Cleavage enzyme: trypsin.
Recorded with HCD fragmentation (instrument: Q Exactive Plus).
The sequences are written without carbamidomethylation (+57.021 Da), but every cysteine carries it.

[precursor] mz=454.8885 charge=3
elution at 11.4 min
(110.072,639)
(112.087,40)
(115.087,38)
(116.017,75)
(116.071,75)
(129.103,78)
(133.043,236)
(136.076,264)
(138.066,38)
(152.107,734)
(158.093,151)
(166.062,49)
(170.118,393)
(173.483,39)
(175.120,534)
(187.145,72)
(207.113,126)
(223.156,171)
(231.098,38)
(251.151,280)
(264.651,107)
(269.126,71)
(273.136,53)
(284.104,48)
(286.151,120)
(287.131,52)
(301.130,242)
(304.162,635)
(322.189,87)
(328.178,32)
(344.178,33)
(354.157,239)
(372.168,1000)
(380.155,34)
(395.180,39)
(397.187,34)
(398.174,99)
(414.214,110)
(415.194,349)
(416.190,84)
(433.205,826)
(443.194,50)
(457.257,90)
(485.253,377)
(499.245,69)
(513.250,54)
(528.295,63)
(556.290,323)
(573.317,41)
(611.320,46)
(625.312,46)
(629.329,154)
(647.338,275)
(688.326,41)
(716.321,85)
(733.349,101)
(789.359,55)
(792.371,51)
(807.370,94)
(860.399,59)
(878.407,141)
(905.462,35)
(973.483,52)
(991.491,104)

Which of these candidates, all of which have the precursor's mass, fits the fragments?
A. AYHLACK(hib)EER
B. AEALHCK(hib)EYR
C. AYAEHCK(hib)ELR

Candidate A. The matched b and y ions number 11 for A, 2 for B and 1 for C.

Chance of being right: 0.90
Labelled peaks: 110.072 [H immonium], 112.087 [R-NH3 immonium], 133.043 [C(cam) immonium], 136.076 [Y immonium], 158.093 [y1-NH3], 175.120 [y1], 207.113 [a2], 223.156 [internal-HL-CO], 251.151 [internal-HL], 273.136 [internal-YH-CO], 286.151 [y2-H2O], 301.130 [internal-YH], 304.162 [y2], 322.189 [internal-HLA], 354.157 [b3-H2O], 372.168 [b3], 395.180 [y5-H2O²⁺], 414.214 [internal-YHL], 415.194 [y3-H2O], 433.205 [y3], 457.257 [a4], 485.253 [b4], 528.295 [a5], 556.290 [b5], 629.329 [y4-H2O], 647.338 [y4], 688.326 [a6], 716.321 [b6], 789.359 [y5-H2O], 807.370 [y5], 860.399 [y6-H2O], 878.407 [y6], 973.483 [y7-H2O], 991.491 [y7]